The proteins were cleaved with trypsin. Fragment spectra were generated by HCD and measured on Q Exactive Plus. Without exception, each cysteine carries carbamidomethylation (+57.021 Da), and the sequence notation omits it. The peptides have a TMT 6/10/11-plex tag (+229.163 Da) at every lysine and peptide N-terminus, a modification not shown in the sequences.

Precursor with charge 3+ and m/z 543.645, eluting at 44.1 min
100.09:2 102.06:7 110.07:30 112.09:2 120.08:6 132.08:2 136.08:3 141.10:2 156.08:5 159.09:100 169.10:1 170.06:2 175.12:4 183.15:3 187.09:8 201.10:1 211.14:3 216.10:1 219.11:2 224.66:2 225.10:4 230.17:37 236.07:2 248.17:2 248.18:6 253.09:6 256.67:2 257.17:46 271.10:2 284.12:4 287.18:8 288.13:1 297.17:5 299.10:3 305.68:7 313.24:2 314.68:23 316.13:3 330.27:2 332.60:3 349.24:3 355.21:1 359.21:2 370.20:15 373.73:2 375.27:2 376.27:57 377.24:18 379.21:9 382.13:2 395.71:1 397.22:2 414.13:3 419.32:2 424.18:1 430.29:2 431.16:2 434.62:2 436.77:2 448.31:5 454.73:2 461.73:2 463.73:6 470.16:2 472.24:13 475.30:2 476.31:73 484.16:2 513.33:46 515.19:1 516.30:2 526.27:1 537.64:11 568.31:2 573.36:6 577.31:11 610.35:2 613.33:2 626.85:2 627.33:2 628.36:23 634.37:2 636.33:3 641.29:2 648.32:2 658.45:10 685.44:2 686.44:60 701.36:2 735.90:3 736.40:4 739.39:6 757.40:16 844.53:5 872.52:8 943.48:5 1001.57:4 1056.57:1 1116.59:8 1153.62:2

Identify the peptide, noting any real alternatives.
FVPLWEN[Deamidated]HK
Confidence in the match: 99%

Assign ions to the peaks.
y1 376.27
y2 513.33
y2(2+) 257.17
y3 628.36
y3(2+) 314.68
y4 757.40
y4(2+) 379.21
y5 943.48
y5(2+) 472.24
y6 1056.57
y7 1153.62
y7(2+) 577.31
y8(2+) 626.85
b1 377.24
b2 476.31
b3 573.36
b4 686.44
b5 872.52
b6 1001.57
b7 1116.59
b8(2+) 627.33
y3-18 610.35
y4-18 739.39
y4-18(2+) 370.20
y5-17(2+) 463.73
y7-18(2+) 568.31
a1 349.24
a2 448.31
a4 658.45
a5 844.53
precursor-18(3+) 537.64
PL-28 internal 183.15
PL internal 211.14
N[Deamidated]H-28 internal 225.10
N[Deamidated]H internal 253.09
WE-28 internal 288.13
WE internal 316.13
EN[Deamidated]H internal 382.13
PLW internal 397.22
WEN[Deamidated] internal 431.16
PLWE internal 526.27
PLWEN[Deamidated] internal 641.29
imm E 102.06
imm H 110.07
imm F 120.08
imm W 159.09
whole tag 230.17